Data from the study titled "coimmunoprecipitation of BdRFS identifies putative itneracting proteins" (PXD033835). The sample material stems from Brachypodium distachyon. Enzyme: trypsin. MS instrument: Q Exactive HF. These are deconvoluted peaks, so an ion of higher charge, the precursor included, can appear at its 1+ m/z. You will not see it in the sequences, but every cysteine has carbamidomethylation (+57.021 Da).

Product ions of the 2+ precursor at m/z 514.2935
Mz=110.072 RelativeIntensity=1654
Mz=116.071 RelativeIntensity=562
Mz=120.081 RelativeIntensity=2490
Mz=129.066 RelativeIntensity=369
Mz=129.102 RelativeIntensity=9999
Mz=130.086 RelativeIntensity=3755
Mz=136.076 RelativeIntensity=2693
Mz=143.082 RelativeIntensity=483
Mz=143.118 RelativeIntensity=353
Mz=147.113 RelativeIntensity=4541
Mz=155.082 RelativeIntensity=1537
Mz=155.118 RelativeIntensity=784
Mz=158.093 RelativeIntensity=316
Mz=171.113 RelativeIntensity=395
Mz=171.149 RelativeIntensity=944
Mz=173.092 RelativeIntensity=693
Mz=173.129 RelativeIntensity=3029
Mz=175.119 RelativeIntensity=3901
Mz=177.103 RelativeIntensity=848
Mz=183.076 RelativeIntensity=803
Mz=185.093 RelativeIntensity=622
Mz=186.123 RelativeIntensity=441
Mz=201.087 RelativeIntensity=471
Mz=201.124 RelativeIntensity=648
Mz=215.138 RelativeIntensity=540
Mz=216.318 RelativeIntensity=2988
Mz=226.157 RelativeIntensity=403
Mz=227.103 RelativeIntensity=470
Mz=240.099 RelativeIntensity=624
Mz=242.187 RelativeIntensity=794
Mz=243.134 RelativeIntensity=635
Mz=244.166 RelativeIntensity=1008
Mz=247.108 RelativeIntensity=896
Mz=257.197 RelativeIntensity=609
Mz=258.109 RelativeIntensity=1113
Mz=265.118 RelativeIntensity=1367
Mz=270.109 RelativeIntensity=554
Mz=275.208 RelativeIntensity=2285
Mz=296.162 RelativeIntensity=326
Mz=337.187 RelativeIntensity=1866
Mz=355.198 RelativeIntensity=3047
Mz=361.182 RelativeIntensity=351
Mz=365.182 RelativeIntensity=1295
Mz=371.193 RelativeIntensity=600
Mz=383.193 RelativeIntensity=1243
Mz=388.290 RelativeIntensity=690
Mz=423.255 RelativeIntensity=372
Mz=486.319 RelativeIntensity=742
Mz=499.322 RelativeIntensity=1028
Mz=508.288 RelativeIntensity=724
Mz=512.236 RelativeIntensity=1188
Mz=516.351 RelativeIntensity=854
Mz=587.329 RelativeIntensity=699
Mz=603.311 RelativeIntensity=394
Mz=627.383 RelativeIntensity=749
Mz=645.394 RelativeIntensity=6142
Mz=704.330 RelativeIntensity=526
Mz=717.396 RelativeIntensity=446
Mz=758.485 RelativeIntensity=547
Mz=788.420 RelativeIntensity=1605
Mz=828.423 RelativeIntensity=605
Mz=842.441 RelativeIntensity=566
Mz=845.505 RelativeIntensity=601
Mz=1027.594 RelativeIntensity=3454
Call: [-17.0265]-QASIEQIKK (almost certain)
Modifications: cyclisation to pyroglutamate on the N-terminus
Bonds covered: 7 of 8
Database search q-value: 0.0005
Protein's organism: Brachypodium distachyon
Order taken from the database: Q1-A2
Assignments: 129.102 (y1-H2O), 130.086 (y1-NH3), 147.113 (y1), 155.082 (a2), 183.076 (b2), 257.197 (y2-H2O), 270.109 (b3), 275.208 (y2), 355.198 (a4), 365.182 (b4-H2O), 371.193 (int(IEQ)), 383.193 (b4), 388.290 (y3), 423.255 (y7++), 499.322 (y4-NH3), 512.236 (b5), 516.351 (y4), 627.383 (y5-H2O), 645.394 (y5), 758.485 (y6), 845.505 (y7)